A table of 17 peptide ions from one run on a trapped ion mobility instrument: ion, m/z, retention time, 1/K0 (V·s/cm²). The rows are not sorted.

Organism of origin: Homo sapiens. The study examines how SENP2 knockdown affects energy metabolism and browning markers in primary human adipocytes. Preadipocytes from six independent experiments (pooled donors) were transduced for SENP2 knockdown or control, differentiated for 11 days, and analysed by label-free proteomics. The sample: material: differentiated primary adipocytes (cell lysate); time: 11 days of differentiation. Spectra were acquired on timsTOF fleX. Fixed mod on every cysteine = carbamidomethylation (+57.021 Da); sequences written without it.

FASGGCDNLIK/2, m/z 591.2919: 16.9 min, 1/K0 0.869
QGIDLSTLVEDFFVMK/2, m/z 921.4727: 81.3 min, 1/K0 1.113
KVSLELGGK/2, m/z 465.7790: 9.3 min, 1/K0 0.796
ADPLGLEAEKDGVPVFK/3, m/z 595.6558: 43.7 min, 1/K0 0.869
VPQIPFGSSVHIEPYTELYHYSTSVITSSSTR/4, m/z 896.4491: 66.9 min, 1/K0 0.931
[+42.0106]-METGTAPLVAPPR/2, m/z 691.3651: 38.8 min, 1/K0 1.054
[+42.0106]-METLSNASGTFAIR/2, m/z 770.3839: 57.9 min, 1/K0 1.049
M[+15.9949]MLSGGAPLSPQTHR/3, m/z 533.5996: 16.4 min, 1/K0 0.861
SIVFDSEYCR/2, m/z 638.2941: 28.2 min, 1/K0 0.909
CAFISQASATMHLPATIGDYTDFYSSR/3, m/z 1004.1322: 66.6 min, 1/K0 1.041
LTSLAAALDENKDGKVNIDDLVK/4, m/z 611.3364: 49.3 min, 1/K0 0.894
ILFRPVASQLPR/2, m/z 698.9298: 33.4 min, 1/K0 0.979
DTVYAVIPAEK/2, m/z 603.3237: 28.4 min, 1/K0 0.892
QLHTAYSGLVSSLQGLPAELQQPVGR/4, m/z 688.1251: 64.4 min, 1/K0 0.924
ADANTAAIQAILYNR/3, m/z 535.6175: 52.3 min, 1/K0 0.775
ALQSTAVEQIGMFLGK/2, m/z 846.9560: 67.9 min, 1/K0 1.075
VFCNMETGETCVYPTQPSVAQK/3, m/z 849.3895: 31.3 min, 1/K0 0.982